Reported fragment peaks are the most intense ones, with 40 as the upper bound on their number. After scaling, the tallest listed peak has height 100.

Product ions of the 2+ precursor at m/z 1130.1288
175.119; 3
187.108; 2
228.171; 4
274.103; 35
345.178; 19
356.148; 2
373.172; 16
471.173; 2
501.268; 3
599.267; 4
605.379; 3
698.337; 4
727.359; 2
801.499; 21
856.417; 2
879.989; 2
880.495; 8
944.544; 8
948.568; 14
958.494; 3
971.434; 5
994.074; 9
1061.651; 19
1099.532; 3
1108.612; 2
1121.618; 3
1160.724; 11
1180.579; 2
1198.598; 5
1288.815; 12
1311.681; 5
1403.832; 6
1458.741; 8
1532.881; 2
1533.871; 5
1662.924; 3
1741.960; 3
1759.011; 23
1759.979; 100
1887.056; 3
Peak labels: 175.119: y1, 228.171: internal VK, 274.103: b3, 345.178: a4, 356.148: internal PEE, 373.172: b4, 471.173: internal PEED, 501.268: b5, 599.267: internal PEEDK, 605.379: y5, 698.337: internal PEEDKV, 727.359: b7, 801.499: y7, 856.417: b8, 879.989: y15(2+), 948.568: y8, 971.434: b9, 1061.651: y9, 1099.532: b10, 1121.618: prec-NH3(2+), 1160.724: y10, 1180.579: b11-H2O, 1198.598: b11, 1288.815: y11, 1311.681: b12, 1403.832: y12, 1458.741: b13, 1532.881: y13, 1741.960: y15-NH3, 1887.056: y16
Leading candidate: TGDVKPEEDKVLFPVFLGLR, probability 0.99
Mods: none
Formula: C105H167N25O30
Calculated monoisotopic mass: 2258.2311 Da
Precursor mass error: +5.3 ppm
Cleavages seen: 12 of 19
Source protein: Aminopeptidase (SMACR_00380, A0A8S8ZP02)
Species: Sordaria macrospora
Observed mass: 2258.243 Da
Stretches of unproven order: T1-D3, P6-E7, P14-V15, F16-L19

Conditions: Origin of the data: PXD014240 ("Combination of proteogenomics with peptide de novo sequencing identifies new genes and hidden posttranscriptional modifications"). The origin of the sample is Sordaria macrospora. Sample conditions: strain: R19027 (wild type); genotype: wild type; genome: PRJNA391581; material: mycelium; time: 7 days; medium: BMM liquid medium; method: trypsin digestion, pH 8. Protein cleavage by trypsin.